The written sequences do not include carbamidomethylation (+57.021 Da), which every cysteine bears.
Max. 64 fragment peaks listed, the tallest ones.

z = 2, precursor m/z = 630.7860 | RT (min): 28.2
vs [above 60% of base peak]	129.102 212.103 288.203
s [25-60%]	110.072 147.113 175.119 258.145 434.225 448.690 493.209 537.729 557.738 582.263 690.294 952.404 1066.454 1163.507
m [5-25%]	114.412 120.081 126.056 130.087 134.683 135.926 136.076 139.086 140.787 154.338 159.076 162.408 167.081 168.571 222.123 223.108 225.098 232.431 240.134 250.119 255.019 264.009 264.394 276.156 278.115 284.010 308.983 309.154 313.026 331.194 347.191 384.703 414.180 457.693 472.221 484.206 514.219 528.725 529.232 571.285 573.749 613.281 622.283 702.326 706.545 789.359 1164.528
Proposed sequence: PPNYSMHSAEK (prob. 99%)
Formula: C54H81N15O18S
Calculated monoisotopic mass: 1259.5605 Da
Intensity explained: 63%
Precursor neutral mass: 1259.557 Da
Order not fixed by the main ion series: none
Assignments: 129.10 -> y1-H2O, 212.10 -> internal PN, 147.11 -> y1, 258.15 -> y2-H2O, 110.07 -> Imm-H, 582.26 -> y10²⁺, 448.69 -> b8-H2O²⁺, 557.74 -> b10²⁺, 690.29 -> b6, 434.23 -> y4, 493.21 -> b9²⁺, 1066.45 -> y9, 1163.51 -> y10, 457.69 -> b8²⁺, 484.21 -> b9-H2O²⁺, 789.36 -> y7, 571.29 -> y5, 136.08 -> Imm-Y, 130.09 -> y1-NH3, 414.18 -> b7²⁺, 276.16 -> y2, 702.33 -> y6, 309.15 -> b3, 347.19 -> y3, 573.75 -> y10-NH3²⁺, 250.12 -> internal NY-CO, 472.22 -> b4, 225.10 -> internal HS, 278.12 -> internal NY, 159.08 -> internal SA

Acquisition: The sample analysed here came from Homo sapiens. Note that fragmentation was by HCD.